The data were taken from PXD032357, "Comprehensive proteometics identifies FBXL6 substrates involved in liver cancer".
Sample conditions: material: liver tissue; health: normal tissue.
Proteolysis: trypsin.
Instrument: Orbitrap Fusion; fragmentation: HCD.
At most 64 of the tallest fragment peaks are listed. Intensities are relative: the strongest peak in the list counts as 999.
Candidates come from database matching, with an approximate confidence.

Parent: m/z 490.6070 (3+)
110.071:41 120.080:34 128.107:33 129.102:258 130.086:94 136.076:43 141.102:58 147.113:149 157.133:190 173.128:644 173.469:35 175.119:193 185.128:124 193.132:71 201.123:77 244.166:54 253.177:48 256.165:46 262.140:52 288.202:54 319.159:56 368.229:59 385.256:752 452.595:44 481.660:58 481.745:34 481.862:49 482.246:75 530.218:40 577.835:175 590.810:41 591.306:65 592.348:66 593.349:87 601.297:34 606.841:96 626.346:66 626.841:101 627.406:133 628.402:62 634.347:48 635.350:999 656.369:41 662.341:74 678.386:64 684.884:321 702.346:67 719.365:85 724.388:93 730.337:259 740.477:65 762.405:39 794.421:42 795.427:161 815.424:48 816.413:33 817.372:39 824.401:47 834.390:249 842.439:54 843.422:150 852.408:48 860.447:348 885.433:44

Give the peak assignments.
[(175.119, "y1 +R"), (288.202, "y2 +I"), (385.256, "y3 +P"), (193.132, "y3^2+"), (740.477, "y5 +LK(gg)"), (577.835, "y8^2+ +REE"), (635.350, "y9^2+ +D"), (684.884, "y10^2+ +V"), (201.123, "b2 +TV"), (601.297, "b5 +DRE"), (730.337, "b6 +E"), (843.422, "b7 +L"), (368.229, "y3-17"), (626.346, "y9-18^2+"), (626.841, "y9-17^2+"), (173.128, "a2"), (702.346, "a6"), (815.424, "a7"), (530.218, "DREE internal")]

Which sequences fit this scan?
* TVDREELK(gg)PIR | 0.99

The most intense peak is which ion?
The m/z 635.350 peak is y9^2+, meaning the last 9 residues (DREELKPIR), charge 2+.

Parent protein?
Carnitine O-palmitoyltransferase 1, liver isoform (Cpt1a, P97742), residues 285 to 295.

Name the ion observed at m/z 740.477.
The m/z 740.477 peak is y5, meaning the last 5 residues (LKPIR), charge 1+.

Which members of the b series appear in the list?
b2, b5, b6 and b7.